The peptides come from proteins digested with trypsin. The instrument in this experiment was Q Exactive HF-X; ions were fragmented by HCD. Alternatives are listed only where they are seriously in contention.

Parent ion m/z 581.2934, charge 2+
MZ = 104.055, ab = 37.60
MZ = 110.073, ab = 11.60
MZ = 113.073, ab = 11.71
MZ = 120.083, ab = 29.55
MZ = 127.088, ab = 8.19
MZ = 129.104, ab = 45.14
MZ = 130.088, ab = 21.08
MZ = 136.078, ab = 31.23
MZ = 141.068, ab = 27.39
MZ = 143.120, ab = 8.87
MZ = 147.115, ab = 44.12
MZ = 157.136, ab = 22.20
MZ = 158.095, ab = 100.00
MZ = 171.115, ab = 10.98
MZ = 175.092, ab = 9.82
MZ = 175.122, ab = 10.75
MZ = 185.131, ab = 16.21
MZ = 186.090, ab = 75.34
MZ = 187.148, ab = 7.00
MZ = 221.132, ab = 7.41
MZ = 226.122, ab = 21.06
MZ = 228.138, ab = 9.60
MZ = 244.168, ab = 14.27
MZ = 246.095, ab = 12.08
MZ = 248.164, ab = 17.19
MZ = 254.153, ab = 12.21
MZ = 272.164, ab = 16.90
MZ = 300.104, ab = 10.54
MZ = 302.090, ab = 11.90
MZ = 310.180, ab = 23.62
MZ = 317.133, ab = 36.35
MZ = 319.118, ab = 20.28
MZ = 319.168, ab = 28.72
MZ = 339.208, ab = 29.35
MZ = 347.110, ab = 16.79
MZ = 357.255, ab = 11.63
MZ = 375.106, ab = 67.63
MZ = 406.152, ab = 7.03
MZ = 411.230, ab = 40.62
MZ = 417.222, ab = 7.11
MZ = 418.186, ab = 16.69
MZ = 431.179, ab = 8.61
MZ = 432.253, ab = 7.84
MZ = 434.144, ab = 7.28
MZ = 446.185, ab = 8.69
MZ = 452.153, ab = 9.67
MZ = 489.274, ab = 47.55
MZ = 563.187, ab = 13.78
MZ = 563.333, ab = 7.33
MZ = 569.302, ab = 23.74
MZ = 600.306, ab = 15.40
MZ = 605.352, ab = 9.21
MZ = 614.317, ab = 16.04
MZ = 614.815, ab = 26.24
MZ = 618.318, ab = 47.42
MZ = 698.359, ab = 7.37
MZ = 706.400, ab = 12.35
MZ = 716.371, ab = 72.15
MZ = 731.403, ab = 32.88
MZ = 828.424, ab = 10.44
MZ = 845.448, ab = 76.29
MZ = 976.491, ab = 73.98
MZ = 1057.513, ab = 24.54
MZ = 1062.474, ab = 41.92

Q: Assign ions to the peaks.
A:
y1 +K: 147.12
y3 +GD: 319.17
y4 +L: 432.25
y5 +G: 489.27
y6 +E: 618.32
y7 +I: 731.40
y8 +N: 845.45
y9 +M: 976.49
b2 +NA: 186.09
b3 +M: 317.13
b4 +N: 431.18
y1-H2O: 129.10
y1-NH3: 130.09
y6-H2O: 600.31
y8-NH3: 828.42
b3-NH3: 300.10
a2: 158.10
GL-CO internal: 143.12
GL internal: 171.12
NI internal: 228.14
MN internal: 246.10
immonium M: 104.06

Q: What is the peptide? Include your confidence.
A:
1. NAMNIEGLGDK, probability 0.99

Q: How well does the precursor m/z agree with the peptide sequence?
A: The deviation from the calculated m/z of 581.2821 is +19.5 ppm.

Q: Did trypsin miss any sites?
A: No.